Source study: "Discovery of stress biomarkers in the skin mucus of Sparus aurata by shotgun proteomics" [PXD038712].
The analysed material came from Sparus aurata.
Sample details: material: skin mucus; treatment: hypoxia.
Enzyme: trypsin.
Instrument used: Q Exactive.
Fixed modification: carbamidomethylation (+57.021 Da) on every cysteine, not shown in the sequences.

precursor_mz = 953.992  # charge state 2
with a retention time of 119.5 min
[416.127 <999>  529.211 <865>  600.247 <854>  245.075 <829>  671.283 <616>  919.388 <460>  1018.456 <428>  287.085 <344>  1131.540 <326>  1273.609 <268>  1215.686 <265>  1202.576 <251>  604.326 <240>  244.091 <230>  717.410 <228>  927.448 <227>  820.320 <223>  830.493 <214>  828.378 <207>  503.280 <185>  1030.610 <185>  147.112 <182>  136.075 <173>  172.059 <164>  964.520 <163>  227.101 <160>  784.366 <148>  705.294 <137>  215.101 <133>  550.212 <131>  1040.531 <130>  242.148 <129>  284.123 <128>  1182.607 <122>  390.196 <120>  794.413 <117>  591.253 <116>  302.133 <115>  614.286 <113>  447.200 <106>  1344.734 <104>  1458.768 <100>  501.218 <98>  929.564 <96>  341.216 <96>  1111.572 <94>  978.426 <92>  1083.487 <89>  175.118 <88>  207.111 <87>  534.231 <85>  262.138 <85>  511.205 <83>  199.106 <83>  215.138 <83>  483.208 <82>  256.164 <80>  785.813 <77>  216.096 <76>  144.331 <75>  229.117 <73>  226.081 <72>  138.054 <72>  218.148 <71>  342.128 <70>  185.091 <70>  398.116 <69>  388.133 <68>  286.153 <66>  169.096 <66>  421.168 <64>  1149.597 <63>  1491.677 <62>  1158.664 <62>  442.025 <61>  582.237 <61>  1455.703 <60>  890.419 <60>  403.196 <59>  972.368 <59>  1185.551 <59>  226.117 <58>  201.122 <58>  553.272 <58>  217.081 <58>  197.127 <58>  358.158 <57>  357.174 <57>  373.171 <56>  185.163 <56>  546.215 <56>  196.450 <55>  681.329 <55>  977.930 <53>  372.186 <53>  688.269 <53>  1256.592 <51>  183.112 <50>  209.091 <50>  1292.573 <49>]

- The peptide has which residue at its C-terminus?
  K (lysine).

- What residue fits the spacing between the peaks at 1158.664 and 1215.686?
  Spacing 57.022 -> glycine (G), residue mass 57.021.

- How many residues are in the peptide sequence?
  It has 17 residues.

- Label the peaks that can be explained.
  147.112 y1, 215.101 b2, 262.138 y2, 284.123 b3-H2O, 302.133 b3, 372.186 y3-H2O, 373.171 y3-NH3, 390.196 y3, 503.280 y4, 546.215 b5-NH3, 604.326 y5, 717.410 y6, 794.413 y14-H2O++, 830.493 y7, 929.564 y8, 1030.610 y9, 1158.664 y10, 1215.686 y11, 1344.734 y12, 1458.768 y13

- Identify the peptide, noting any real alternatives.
  VDSFNEGQTVILTLQDK - 99%

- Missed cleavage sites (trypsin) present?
  Count: 0.

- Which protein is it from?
  Spliceosome associated factor 1, recruiter of U4/U6.U5 tri-snRNP (sart1, A0A671YAQ5), residues 240 to 256.